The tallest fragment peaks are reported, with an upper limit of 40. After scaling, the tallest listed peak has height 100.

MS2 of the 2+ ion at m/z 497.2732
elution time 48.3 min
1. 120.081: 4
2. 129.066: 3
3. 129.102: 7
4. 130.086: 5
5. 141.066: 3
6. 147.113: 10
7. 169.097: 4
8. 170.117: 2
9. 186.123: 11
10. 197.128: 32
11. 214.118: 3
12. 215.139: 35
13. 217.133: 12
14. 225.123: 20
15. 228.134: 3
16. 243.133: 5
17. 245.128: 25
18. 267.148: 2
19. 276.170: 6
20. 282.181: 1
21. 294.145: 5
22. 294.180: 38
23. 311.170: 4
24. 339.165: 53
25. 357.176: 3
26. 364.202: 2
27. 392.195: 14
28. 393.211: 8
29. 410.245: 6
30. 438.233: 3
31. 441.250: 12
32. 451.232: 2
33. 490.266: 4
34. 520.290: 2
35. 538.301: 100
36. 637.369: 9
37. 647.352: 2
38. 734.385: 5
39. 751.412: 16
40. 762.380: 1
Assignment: ELNVPFFK, 0.99
Chemical formula: C49H72N10O12
Calculated mass: 992.5331 Da
Taxon: Homo sapiens
Neutral mass: 992.532 Da
Labelled peaks: y1 = 147.113, y2 = 294.180, y3 = 441.250, y4 = 538.301, y5 = 637.369, y6 = 751.412, b2 = 243.133, b3 = 357.176, y1-H2O = 129.102, y1-NH3 = 130.086, y2-H2O = 276.170, y4-H2O = 520.290, y6-NH3 = 734.385, b2-H2O = 225.123, b3-H2O = 339.165, b4-H2O = 438.233, a2 = 215.139, internal NV-CO = 186.123, internal VP = 197.128, internal NV = 214.118, internal PF-CO = 217.133, internal LN = 228.134, internal PF = 245.128, internal NVP = 311.170, internal PFF = 392.195, Imm-F = 120.081

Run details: The sample was taken from Homo sapiens. Acquired with HCD fragmentation.